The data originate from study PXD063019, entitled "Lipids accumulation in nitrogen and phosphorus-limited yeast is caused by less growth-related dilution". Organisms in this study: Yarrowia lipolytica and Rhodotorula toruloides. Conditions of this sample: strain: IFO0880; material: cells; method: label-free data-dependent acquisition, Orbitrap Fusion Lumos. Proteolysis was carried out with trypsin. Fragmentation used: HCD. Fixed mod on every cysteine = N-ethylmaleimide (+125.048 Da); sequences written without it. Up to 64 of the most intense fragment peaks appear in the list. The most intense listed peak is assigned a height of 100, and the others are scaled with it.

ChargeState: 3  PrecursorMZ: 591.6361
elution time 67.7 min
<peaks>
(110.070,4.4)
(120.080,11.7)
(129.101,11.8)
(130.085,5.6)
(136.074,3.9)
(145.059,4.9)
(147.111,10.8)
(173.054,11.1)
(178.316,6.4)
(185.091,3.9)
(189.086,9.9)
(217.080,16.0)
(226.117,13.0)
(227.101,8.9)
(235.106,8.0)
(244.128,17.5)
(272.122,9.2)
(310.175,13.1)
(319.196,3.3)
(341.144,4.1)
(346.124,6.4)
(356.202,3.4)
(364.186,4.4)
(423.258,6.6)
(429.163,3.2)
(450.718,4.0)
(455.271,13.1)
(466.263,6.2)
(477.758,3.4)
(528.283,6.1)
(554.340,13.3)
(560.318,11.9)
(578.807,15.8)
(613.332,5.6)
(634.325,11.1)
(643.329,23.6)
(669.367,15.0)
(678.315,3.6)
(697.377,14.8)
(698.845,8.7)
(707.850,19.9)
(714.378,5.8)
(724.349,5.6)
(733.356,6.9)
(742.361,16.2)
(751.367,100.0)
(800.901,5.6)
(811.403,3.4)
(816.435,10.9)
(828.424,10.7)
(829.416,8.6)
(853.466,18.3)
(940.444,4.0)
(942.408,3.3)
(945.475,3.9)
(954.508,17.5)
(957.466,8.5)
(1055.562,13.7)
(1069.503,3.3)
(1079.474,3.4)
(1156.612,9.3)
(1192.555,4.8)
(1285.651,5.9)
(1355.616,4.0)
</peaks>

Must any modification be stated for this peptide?
Yep: deamidation on N6.

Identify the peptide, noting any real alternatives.
RQAVVN[+0.9840]FENTFFATK
Probability correct: 99%
Also possible: none in contention

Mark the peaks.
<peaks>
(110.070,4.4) ?
(120.080,11.7) F immonium
(129.101,11.8) y1-H2O
(130.085,5.6) y1-NH3
(136.074,3.9) ?
(145.059,4.9) ?
(147.111,10.8) y1
(173.054,11.1) ?
(178.316,6.4) ?
(185.091,3.9) ?
(189.086,9.9) ?
(217.080,16.0) ?
(226.117,13.0) ?
(227.101,8.9) ?
(235.106,8.0) ?
(244.128,17.5) ?
(272.122,9.2) ?
(310.175,13.1) ?
(319.196,3.3) y3
(341.144,4.1) ?
(346.124,6.4) ?
(356.202,3.4) b3
(364.186,4.4) ?
(423.258,6.6) ?
(429.163,3.2) ?
(450.718,4.0) ?
(455.271,13.1) b4
(466.263,6.2) y4
(477.758,3.4) ?
(528.283,6.1) ?
(554.340,13.3) b5
(560.318,11.9) ?
(578.807,15.8) ?
(613.332,5.6) y5
(634.325,11.1) ?
(643.329,23.6) ?
(669.367,15.0) b6
(678.315,3.6) ?
(697.377,14.8) ?
(698.845,8.7) ?
(707.850,19.9) ?
(714.378,5.8) y6
(724.349,5.6) ?
(733.356,6.9) ?
(742.361,16.2) ?
(751.367,100.0) ?
(800.901,5.6) ?
(811.403,3.4) y7-NH3
(816.435,10.9) b7
(828.424,10.7) y7
(829.416,8.6) ?
(853.466,18.3) ?
(940.444,4.0) y8-NH3
(942.408,3.3) ?
(945.475,3.9) b8
(954.508,17.5) ?
(957.466,8.5) y8
(1055.562,13.7) ?
(1069.503,3.3) ?
(1079.474,3.4) ?
(1156.612,9.3) ?
(1192.555,4.8) ?
(1285.651,5.9) ?
(1355.616,4.0) ?
</peaks>